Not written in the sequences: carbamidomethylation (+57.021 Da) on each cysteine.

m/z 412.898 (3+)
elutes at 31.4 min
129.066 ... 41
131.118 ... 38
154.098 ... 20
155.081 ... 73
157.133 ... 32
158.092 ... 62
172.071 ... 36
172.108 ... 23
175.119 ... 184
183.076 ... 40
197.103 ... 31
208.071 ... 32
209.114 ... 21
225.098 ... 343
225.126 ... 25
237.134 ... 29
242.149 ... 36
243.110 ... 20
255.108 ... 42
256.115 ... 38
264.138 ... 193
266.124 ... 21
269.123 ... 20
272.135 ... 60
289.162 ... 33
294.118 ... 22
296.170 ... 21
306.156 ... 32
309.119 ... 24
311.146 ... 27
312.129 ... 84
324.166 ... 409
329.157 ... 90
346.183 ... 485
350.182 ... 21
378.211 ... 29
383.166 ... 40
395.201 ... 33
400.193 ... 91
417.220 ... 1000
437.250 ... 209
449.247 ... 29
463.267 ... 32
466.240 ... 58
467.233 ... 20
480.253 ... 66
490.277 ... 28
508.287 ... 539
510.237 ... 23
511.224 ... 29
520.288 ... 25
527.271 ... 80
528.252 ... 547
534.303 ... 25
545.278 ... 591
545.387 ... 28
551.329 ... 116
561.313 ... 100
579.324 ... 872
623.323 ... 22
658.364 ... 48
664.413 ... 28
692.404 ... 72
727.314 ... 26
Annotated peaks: 129.066 [internal AG]; 158.092 [y1-NH3]; 172.071 [internal GN]; 175.119 [y1]; 197.103 [a2]; 209.114 [y4^2+]; 225.098 [b2]; 237.134 [internal HV]; 242.149 [internal LQ]; 243.110 [internal AGN]; 272.135 [y2-NH3]; 289.162 [y2]; 296.170 [a3]; 306.156 [b3-H2O]; 324.166 [b3]; 329.157 [y3-NH3]; 346.183 [y3]; 400.193 [y4-NH3]; 417.220 [y4]; 437.250 [b4]; 490.277 [b5-H2O]; 508.287 [b5]; 528.252 [y5-NH3]; 545.278 [y5]; 551.329 [a6]; 561.313 [b6-H2O]; 579.324 [b6]; 658.364 [y6]; 664.413 [a7]; 692.404 [b7]
Top candidate: SHVLAALQAGNR
Posterior probability: 99%
PTMs: none
Explained intensity: 82%
Bonds covered: 10 of 11
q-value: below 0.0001
Protein match: Talin-1 (TLN1, Q9Y490)
Position in protein: 1962-1973
Precursor neutral mass: 1235.672 Da
Residues the ladder does not order: S1-H2

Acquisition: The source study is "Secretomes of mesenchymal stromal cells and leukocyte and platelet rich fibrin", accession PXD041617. Sample organism: Homo sapiens. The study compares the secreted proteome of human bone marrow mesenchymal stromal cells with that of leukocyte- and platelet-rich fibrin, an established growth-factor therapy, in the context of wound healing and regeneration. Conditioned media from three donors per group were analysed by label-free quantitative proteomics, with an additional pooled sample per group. Recorded for this sample: material: L-PRF conditioned medium; extract: conditioned medium, 3 kDa ultrafiltration. Proteolysis was carried out with trypsin. Tandem mass spectra were obtained on LTQ Orbitrap Elite by means of HCD fragmentation.